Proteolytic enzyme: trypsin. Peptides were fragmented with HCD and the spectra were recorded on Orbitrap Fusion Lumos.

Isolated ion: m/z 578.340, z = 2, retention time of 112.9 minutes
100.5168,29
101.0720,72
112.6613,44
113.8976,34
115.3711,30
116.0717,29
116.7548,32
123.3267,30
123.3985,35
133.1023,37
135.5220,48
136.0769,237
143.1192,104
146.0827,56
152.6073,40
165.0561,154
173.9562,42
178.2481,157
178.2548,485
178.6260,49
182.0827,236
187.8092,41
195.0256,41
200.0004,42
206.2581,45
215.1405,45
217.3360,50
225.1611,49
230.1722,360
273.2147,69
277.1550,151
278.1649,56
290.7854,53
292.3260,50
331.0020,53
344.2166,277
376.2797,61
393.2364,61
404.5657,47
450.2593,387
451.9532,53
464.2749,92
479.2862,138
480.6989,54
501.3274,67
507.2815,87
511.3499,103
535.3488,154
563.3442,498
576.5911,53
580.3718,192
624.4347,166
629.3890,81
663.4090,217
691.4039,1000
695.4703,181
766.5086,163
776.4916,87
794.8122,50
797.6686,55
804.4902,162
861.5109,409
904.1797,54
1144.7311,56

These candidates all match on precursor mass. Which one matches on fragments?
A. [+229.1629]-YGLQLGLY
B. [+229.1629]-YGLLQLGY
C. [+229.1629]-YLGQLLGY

A = [+229.1629]-YGLQLGLY.

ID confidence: almost certain, 99%
Explained peaks: 182.0827 [y1]; 393.2364 [b1]; 450.2593 [b2]; 563.3442 [b3]; 691.4039 [b4]; 804.4902 [b5]; 861.5109 [b6]; 277.1550 [y2-H2O]; 535.3488 [a3]; 663.4090 [a4]; 776.4916 [a5]; 101.0720 [immonium Q]; 136.0769 [immonium Y]; 230.1722 [whole tag]